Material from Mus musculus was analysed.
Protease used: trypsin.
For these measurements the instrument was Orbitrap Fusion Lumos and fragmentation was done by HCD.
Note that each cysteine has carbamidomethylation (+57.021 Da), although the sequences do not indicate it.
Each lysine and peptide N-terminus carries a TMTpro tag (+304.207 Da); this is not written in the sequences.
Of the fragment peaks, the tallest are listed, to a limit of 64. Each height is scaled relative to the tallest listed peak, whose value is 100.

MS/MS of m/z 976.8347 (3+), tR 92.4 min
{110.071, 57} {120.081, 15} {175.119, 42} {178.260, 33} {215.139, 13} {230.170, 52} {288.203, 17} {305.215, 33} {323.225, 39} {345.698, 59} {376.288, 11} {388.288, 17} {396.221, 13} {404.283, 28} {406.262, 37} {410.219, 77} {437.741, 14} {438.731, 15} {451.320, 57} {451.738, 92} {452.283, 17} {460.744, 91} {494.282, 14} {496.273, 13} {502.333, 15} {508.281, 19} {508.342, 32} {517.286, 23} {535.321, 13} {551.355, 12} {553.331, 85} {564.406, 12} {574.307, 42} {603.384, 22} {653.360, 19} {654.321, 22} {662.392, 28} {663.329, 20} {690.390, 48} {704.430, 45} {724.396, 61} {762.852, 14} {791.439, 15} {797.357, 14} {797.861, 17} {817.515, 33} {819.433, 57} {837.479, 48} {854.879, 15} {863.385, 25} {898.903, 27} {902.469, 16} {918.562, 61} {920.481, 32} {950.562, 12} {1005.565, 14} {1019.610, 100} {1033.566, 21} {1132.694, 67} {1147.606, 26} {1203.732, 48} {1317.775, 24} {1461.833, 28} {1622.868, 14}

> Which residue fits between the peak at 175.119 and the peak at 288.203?
Observed 113.084, residue mass 113.084, matched to leucine or isoleucine (L/I).

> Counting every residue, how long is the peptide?
23 residues.

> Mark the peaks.
y1 175.119, y2 288.203, y4 502.333, y5 603.384, y6 704.430, y7 817.515, y8 918.562, y9 1019.610, y10 1132.694, y11 1203.732, y12 1317.775, y14 1461.833, b1 406.262, b2 553.331, b3 690.390, b3++ 345.698, b4 819.433, b4++ 410.219, b5 920.481, b5++ 460.744, b6 1033.566, b6++ 517.286, b7 1147.606, b7++ 574.307, b8++ 654.321, b10++ 762.852, b12++ 863.385, b13++ 898.903, b2-H2O 535.321, b5-H2O 902.469, b5-H2O++ 451.738, b6-H2O++ 508.281, b11-H2O++ 797.357, b12-NH3++ 854.879, a3 662.392, a4 791.439, a6 1005.565, int TL 215.139, immonium H 110.071, immonium F 120.081, tag ion 305.215, b11-H2O++ isotope 797.861

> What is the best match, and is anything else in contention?
TFHETLNCCGSNALTTLTTTILR
Assignment confidence: confident
Other possibilities: none

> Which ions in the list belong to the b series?
b1, b2, b3, b4, b5, b6, b7, b8, b10, b12 and b13.

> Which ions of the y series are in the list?
y1, y2, y4, y5, y6, y7, y8, y9, y10, y11, y12 and y14.

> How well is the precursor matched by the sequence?
The theoretical value, m/z 976.8341, yields a relative error of +0.6 ppm.

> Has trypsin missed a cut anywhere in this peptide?
None present.